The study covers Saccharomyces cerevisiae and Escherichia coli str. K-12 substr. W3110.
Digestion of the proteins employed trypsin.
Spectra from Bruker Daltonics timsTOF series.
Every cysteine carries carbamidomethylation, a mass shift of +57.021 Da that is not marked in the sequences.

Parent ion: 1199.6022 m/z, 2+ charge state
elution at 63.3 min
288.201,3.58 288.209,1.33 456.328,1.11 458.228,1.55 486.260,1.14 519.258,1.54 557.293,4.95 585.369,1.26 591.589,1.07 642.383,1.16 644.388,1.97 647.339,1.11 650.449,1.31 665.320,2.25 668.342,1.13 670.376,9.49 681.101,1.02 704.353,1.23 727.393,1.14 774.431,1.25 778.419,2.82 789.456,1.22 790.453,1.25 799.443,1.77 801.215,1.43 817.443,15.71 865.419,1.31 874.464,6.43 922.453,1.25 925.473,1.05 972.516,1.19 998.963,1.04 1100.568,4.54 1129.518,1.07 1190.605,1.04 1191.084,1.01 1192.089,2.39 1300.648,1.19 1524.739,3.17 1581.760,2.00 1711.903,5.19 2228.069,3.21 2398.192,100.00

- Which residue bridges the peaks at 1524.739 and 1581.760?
  For a gap of 57.021, the match is glycine (G), with residue mass 57.021.

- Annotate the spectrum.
  288.201  y_2 +IR
665.320  y_5 +FDD
778.419  y_6 +L
925.473  y_7 +F
1524.739  y_12
1581.760  y_13 +G
2228.069  y_19
458.228  b_5
557.293  b_6 +V
670.376  b_7 +L
817.443  b_8 +F
874.464  b_9 +G
1100.568  b_11 +PE
799.443  b_8-18
642.383  a_7
1190.605  p-18(2+)
1191.084  p-17(2+)
2398.192  p

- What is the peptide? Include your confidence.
  GIADTVLFGPEPEFFLFDDIR
Estimated confidence: secure, 99%

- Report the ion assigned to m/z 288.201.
  The ion y_2 accounts for m/z 288.201: the last 2 residues (IR), charge 1+.